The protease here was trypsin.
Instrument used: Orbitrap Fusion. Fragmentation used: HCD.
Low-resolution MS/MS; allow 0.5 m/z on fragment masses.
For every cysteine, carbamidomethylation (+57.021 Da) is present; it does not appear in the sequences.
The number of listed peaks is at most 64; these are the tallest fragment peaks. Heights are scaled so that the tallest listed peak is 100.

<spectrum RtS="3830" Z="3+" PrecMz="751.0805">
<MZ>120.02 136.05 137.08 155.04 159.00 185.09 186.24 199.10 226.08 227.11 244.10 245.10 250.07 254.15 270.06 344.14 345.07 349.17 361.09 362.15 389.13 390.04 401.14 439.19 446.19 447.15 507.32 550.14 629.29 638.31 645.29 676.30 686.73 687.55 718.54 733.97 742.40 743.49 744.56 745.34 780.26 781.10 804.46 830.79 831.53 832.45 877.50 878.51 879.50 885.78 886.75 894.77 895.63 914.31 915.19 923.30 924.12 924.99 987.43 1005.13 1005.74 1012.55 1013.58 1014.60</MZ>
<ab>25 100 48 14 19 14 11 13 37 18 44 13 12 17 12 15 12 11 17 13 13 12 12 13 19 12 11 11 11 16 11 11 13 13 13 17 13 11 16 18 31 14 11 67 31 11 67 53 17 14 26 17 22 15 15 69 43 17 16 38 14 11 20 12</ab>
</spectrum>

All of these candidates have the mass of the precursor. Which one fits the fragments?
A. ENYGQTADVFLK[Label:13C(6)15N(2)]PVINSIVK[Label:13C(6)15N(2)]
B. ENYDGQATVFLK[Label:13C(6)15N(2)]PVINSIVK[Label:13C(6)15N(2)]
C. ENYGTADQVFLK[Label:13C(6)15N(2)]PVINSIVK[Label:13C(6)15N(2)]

A
Matching b and y ions: 15 for A, 12 for B and 13 for C.

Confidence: 99%
Labelled peaks: 120.02: immonium F, 136.05: immonium Y, 155.04: y(1), 226.08: b(2)-H2O, 244.10: b(2), 254.15: y(2), 349.17: y(3)-H2O, 389.13: b(3)-H2O, 439.19: y(8)++, 507.32: y(9)++, 744.56: y(13)++, 745.34: p-H2O+++, 780.26: y(14)++, 830.79: y(15)++, 877.50: y(8), 894.77: y(16)++, 923.30: y(17)++, 1013.58: y(9), 1014.60: y(9) M+1